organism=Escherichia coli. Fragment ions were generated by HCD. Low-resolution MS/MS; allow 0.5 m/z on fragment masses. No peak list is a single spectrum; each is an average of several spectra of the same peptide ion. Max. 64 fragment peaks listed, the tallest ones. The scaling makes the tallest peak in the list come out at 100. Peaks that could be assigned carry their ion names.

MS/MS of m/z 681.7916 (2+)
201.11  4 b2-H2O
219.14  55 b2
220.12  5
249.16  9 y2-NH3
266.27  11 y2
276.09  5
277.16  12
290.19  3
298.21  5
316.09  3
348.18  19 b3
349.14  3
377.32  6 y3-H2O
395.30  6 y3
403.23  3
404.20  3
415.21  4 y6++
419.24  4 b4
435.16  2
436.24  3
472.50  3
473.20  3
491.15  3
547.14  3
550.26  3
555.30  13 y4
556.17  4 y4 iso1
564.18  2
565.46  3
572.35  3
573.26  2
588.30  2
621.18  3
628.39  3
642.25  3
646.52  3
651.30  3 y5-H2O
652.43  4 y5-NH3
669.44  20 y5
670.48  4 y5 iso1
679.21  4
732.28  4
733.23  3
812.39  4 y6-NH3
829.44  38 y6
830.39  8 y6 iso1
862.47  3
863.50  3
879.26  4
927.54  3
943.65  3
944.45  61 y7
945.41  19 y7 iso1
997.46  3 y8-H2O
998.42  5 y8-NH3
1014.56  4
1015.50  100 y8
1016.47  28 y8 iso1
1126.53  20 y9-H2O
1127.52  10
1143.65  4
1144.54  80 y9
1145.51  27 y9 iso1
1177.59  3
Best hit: AFEADC[Carbamidomethyl]NC[Carbamidomethyl]EL[Label:13C(6)]K
Estimated confidence: confident
Mods: carbamidomethylation on C6, carbamidomethylation on C8 and a heavy SILAC label on L10; Calculated monoisotopic mass: 1361.5687 Da; Bonds covered: 8 of 10